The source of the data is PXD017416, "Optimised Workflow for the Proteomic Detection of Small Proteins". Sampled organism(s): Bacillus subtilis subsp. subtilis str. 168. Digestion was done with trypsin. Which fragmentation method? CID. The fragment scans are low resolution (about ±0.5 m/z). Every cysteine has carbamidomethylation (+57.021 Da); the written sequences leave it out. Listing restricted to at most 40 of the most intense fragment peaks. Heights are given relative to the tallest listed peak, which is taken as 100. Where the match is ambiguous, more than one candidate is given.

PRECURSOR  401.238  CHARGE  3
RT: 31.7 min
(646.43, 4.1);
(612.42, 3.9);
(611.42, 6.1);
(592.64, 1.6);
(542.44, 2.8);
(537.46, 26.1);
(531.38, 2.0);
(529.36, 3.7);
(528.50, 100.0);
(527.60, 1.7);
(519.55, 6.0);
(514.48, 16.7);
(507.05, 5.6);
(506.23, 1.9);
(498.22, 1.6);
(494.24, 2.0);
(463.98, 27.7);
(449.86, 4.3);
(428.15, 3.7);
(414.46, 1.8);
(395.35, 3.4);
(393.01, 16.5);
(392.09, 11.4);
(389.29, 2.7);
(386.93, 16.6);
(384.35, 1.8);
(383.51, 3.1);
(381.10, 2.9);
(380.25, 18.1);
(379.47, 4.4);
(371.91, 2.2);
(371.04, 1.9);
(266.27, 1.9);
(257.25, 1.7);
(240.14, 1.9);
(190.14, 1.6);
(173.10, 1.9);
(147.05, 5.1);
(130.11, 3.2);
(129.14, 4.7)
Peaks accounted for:
147.05  y1 +K
371.91  b6^2
463.98  b8^2 +IA
528.50  b9^2 +E
129.14  y1-H2O
537.46  b4-NH3
395.35  precursor-H2O^3
Best match: (carb)-VRRVTSIAEK (confidence 35%)
Precursor neutral mass: 1200.692 Da